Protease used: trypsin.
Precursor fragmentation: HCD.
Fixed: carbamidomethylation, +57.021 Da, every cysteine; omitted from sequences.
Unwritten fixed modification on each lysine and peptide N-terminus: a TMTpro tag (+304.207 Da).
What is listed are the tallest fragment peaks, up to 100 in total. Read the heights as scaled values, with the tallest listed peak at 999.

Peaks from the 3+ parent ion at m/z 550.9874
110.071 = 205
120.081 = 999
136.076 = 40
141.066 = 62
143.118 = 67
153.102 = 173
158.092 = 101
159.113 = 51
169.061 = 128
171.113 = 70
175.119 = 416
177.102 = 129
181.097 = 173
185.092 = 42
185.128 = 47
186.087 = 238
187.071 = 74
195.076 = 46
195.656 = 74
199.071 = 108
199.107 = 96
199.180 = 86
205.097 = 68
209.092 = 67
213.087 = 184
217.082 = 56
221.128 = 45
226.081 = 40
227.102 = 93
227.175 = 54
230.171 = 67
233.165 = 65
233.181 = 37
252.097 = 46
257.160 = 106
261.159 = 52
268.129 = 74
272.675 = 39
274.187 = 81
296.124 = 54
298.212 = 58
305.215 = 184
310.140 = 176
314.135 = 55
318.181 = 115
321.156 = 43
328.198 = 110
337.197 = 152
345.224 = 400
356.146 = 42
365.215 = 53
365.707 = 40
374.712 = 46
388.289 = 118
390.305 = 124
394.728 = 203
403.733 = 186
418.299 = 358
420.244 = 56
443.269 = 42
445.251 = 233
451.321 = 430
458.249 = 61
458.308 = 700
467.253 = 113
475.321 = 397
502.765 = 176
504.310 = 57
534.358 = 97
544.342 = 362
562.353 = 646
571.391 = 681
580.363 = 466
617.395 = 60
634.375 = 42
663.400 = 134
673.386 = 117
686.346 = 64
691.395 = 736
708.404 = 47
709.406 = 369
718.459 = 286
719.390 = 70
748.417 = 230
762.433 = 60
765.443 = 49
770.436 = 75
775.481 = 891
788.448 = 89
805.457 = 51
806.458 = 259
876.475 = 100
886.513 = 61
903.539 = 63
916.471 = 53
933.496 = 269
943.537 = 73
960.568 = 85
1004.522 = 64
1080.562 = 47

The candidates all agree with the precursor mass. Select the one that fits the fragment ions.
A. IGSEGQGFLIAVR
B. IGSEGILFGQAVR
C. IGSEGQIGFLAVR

A, which is IGSEGQGFLIAVR. Matched b and y ions: 17 for A, 10 for B and 13 for C.

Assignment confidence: 99%
Labelled peaks:
175.119,y1
274.187,y2
345.224,y3
458.308,y4
571.391,y5
718.459,y6
775.481,y7
903.539,y8
960.568,y9
418.299,b1
475.321,b2
562.353,b3
691.395,b4
748.417,b5
876.475,b6
933.496,b7
1080.562,b8
158.092,y1-NH3
257.160,y2-NH3
328.198,y3-NH3
886.513,y8-NH3
943.537,y9-NH3
544.342,b3-H2O
673.386,b4-H2O
916.471,b7-NH3
390.305,a1
534.358,a3
663.400,a4
143.118,int. AV-CO
169.061,int. EG-H2O
171.113,int. AV
177.102,int. GF-CO
185.128,int. IA
186.087,int. GQ
187.071,int. EG
199.071,int. SE-H2O
199.180,int. LI-CO
205.097,int. GF
217.082,int. SE
227.175,int. LI
233.165,int. FL-CO
261.159,int. FL
298.212,int. LIA
318.181,int. GFL
120.081,immonium F
305.215,cleaved tag